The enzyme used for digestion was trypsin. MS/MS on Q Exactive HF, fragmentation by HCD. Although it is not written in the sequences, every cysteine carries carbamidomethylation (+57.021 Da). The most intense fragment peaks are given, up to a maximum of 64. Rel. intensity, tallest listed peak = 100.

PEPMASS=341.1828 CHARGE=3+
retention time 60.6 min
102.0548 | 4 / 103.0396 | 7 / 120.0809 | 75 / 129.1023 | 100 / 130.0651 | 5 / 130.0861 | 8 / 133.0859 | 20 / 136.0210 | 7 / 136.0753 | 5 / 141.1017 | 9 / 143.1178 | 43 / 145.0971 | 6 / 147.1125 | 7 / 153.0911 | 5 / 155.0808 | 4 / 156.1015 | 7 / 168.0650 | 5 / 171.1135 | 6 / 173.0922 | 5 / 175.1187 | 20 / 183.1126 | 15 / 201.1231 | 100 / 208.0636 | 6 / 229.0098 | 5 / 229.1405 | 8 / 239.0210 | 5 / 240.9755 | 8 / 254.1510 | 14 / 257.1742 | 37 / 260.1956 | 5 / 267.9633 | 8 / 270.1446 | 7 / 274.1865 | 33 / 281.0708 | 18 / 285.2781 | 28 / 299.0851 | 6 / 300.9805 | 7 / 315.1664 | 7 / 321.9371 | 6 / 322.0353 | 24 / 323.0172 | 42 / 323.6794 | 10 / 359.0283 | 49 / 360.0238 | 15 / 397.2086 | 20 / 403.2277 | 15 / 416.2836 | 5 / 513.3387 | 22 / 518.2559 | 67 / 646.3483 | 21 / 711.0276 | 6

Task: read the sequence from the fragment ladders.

Precursor m/z = 341.1828, charge = 3+, neutral mass = 1020.527 Da.

y ladder, starting at 19.018 for water plus a proton, read from the C-terminus:
y1 175.1187: +156.1009 = R
y2 274.1865: +99.0678 = V
y3 403.2277: +129.0412 = E
y4 518.2559: +115.0282 = D
y5 646.3483: +128.0924 = K
Spacing between the final y ion and MH+: 375.19 = an open gap

What the steps support is {375.19}KDEVR; they leave the rest open.

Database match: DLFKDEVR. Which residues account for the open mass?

- DLF: calculated 375.179, observed 375.19
Peptide mass: 1020.524 Da (calculated).

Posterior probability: 99%
Peak labels: y1 (175.1187), y2 (274.1865), y3 (403.2277), y4 (518.2559), y5 (646.3483), y5^2 (323.6794), y6^2 (397.2086), y5-NH3^2 (315.1664), a2 (201.1231), E immonium (102.0548), F immonium (120.0809)